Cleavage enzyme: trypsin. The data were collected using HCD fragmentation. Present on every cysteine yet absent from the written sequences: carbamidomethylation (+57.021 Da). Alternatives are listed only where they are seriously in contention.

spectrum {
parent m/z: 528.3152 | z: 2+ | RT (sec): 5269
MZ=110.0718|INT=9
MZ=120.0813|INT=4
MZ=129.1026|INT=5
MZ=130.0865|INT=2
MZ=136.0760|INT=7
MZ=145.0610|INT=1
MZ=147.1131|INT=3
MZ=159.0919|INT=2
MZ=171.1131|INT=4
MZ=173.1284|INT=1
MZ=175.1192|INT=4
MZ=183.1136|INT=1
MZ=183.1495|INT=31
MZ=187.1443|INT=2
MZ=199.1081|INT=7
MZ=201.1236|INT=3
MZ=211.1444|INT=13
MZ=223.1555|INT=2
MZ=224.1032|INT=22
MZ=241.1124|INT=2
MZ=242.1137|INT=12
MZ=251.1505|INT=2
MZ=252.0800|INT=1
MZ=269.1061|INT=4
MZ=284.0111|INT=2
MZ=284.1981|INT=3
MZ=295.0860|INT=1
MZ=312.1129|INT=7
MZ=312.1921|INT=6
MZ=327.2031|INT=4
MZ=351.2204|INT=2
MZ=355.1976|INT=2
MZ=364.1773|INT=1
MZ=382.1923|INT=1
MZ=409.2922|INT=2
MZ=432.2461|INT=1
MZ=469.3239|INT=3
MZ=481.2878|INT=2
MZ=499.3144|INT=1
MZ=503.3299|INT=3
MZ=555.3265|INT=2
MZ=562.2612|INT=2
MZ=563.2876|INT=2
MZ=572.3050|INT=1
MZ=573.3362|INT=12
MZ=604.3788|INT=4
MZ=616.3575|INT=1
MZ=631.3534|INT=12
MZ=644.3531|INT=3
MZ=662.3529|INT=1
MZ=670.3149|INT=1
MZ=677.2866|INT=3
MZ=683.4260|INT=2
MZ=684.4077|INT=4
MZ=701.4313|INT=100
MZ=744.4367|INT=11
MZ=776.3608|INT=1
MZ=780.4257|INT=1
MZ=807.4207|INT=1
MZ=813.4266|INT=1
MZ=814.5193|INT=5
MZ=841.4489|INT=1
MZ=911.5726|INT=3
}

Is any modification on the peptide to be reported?
Yes, as follows: carbamylation on the N-terminus.

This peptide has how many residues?
It contains 9 residues.

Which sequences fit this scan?
[Carbamyl]-TPIPTSLRK (near certain)

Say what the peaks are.
y1-18	129.1026
y1-17	130.0865
b1	145.0610
y1	147.1131
internal-PT-28	171.1131
internal-SL-28	173.1284
internal-SL-18	183.1136
internal-PI-28	183.1495
internal-PT	199.1081
internal-SL	201.1236
internal-PI	211.1444
b2-18	224.1032
b2	242.1137
internal-IPT	312.1921
a3	327.2031
y6^2	351.2204
b3	355.1976
y4	503.3299
internal-PTSLR	555.3265
y5	604.3788
y6-18	683.4260
y6-17	684.4077
y6	701.4313
y7	814.5193
y8	911.5726